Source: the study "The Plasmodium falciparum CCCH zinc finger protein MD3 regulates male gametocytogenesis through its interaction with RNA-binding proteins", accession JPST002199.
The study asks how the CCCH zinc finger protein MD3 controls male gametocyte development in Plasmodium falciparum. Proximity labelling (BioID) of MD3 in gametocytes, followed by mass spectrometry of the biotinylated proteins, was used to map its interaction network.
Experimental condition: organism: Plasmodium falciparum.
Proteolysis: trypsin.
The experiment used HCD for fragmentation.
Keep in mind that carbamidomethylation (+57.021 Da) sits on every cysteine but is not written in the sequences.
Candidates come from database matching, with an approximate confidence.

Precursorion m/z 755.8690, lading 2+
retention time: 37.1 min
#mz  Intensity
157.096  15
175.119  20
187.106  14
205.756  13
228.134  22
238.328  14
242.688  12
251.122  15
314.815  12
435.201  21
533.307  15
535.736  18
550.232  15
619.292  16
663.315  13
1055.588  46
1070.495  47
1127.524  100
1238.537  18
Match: GVVQGPFYLDEMR, very strong, 99%
Chemical formula: C68H103N17O20S; Monoisotopic mass: 1509.7286 Da; Mass error: -3.4 ppm; Intensity explained: 64%; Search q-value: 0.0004; Observed mass: 1509.723 Da
Labelled peaks: y9 at 1127.524, y8 at 1070.495, internal VQ at 228.134, y3 at 435.201, y1 at 175.119, y10-NH3 at 1238.537, y10-H2O++ at 619.292, y4 at 550.232, b2 at 157.096, y5 at 663.315